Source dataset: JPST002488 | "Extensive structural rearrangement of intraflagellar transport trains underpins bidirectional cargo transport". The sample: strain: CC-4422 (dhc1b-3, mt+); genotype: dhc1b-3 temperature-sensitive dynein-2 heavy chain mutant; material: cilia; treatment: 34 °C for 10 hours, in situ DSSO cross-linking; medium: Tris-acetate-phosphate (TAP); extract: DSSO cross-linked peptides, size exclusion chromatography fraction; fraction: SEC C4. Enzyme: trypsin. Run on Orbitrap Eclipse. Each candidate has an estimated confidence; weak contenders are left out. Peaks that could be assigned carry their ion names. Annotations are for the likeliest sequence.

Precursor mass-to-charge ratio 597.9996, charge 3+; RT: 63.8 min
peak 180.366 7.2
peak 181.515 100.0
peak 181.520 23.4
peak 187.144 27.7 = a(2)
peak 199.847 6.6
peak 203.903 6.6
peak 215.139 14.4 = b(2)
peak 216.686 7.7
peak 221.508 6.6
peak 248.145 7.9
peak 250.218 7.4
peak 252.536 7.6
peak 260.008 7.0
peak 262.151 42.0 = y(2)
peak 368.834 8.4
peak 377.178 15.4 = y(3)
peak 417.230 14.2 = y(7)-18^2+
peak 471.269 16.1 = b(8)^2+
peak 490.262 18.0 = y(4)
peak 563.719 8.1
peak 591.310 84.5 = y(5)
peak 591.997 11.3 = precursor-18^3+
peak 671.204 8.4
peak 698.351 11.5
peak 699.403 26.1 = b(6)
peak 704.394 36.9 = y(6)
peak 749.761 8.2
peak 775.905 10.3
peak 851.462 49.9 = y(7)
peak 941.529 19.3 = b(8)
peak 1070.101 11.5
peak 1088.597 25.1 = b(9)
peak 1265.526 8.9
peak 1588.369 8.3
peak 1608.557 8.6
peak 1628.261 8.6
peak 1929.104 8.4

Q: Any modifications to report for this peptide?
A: No modification to report.

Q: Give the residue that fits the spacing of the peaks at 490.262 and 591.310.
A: The two peaks differ by 101.048; this matches threonine (T), residue mass 101.048.

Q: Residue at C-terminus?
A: That is arginine (R).

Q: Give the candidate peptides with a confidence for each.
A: TLKELNLEFLTIDSR, probability 0.99

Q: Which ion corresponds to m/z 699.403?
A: That peak, m/z 699.403, is b(6): the first 6 residues (TLKELN), charge 1+.

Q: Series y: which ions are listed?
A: y2, y3, y4, y5, y6 and y7.

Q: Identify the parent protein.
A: SM/Sec1-family protein (CHLRE_11g467699v5, A0A2K3D7R4), residues 137 to 151.

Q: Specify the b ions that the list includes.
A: b2, b6, b8 and b9.